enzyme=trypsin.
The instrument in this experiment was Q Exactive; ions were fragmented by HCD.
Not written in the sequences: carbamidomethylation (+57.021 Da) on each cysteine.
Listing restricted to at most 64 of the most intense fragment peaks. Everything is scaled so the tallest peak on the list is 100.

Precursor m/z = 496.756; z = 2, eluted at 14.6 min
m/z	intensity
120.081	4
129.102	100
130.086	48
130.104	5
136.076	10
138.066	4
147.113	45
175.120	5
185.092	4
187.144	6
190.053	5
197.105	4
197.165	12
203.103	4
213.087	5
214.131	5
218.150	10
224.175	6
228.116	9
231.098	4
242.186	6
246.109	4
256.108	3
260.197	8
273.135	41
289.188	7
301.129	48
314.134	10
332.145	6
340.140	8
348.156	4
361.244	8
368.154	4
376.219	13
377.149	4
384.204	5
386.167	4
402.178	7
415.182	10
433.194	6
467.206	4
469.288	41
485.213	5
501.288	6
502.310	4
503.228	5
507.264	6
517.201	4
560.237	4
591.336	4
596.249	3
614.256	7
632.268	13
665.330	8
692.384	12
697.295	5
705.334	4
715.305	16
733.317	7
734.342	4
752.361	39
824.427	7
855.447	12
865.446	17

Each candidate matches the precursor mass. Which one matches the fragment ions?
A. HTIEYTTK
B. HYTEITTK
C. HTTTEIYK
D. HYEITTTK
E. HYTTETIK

Answer E: HYTTETIK. Per candidate, the matched b and y ions number 2 for A, 6 for B, 2 for C, 4 for D and 11 for E.

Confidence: 99%
Marked peaks: y1-18 at 129.102, y1-17 at 130.086, y1-18 13C at 130.104, immonium Y at 136.076, y1 at 147.113, y2-18 at 242.186, y2 at 260.197, a2 at 273.135, b2 at 301.129, TTE-18 internal at 314.134, TTE internal at 332.145, y3 at 361.244, b3 at 402.178, TTET internal at 433.194, b4-18 at 485.213, b4 at 503.228, y5 at 591.336, b5-18 at 614.256, b5 at 632.268, y6 at 692.384, b6-18 at 715.305, b6 at 733.317, y7 at 855.447